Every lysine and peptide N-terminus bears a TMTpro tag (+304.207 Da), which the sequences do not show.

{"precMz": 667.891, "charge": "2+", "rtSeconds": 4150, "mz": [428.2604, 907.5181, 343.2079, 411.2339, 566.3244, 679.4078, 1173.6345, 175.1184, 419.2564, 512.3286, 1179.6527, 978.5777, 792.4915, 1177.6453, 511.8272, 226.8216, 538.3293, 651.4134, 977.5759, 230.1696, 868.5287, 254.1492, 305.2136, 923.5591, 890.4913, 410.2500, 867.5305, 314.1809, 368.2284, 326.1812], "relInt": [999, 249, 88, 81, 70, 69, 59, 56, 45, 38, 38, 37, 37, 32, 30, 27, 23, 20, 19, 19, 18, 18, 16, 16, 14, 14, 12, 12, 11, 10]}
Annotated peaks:
  175.12 y1 +R
  428.26 y4 +PGV
  419.26 b1 +N
  566.32 b2 +F
  679.41 b3 +I
  792.49 b4 +I
  907.52 b5 +D
  314.18 y3-17
  410.25 y4-18
  411.23 y4-17
  890.49 b5-17
  538.33 a2
  651.41 a3
  254.15 int PGV
  305.21 intact tag
Peptide matches:
  NFIIDPGVR (almost certain)
Modifications: only the fixed ones
Chemical formula: C55[13C]7H100N14[15N]2O16
Intensity explained: 79%
Backbone bonds with an ion: 6 of 8
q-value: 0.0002
Protein: General secretion pathway protein D (gspD, Q6MMM9)
Organism: Bdellovibrio bacteriovorus
Order not shown by the fragments: P6-V8

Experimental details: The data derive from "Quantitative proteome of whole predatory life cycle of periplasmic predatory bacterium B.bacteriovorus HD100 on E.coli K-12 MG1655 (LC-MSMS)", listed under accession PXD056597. Origin (species): Bdellovibrio bacteriovorus HD100. Recorded for this sample: strain: HD100 and K-12 MG1655; material: cell pellet; genotype: wild type; medium: Ca/HEPES buffer. Digestion: trypsin. Which instrument? Orbitrap Fusion Lumos.